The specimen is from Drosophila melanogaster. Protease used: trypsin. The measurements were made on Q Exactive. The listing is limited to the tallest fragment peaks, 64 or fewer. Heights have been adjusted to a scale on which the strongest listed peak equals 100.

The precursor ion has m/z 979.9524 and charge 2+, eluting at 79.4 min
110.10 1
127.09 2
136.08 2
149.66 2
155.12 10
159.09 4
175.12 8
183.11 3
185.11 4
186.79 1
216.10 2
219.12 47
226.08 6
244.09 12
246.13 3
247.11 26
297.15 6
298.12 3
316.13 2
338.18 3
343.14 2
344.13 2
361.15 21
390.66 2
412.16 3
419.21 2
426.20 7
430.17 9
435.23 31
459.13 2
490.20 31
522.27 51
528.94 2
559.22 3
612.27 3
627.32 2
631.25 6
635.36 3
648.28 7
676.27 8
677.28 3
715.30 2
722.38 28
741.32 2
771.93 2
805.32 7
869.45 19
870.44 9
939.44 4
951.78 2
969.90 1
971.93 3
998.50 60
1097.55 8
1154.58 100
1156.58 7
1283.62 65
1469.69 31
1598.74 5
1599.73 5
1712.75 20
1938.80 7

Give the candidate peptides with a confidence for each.
M[+15.9949]VNEWEGVEFSISPYR
How sure: 99%

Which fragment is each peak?
1154.58 [y10] | 1283.62 [y11] | 998.50 [y8] | 522.27 [y4] | 219.12 [a2] | 490.20 [b4] | 1469.69 [y12] | 435.23 [y3] | 722.38 [y6] | 247.11 [b2] | 361.15 [b3] | 869.45 [y7] | 244.09 [int NE] | 430.17 [int NEW] | 676.27 [b5] | 1097.55 [y9] | 175.12 [y1] | 805.32 [b6] | 426.20 [b4-CH4SO] | 648.28 [a5] | 297.15 [b3-CH4SO] | 226.08 [int NE-H2O] | 1598.74 [y13] | 159.09 [imm W] | 298.12 [int EW-H2O] | 635.36 [y5] | 338.18 [y2] | 412.16 [int NEW-H2O] | 183.11 [b2-CH4SO] | 741.32 [b6-CH4SO] | 216.10 [int NE-CO] | 316.13 [int EW] | 344.13 [b3-NH3] | 136.08 [imm Y] | 343.14 [b3-H2O]

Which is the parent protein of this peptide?
Dynein axonemal heavy chain 7 (Dhc36C, A0A6H2EJG3), residues 897 to 912.

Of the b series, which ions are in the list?
b2, b3, b4, b5 and b6.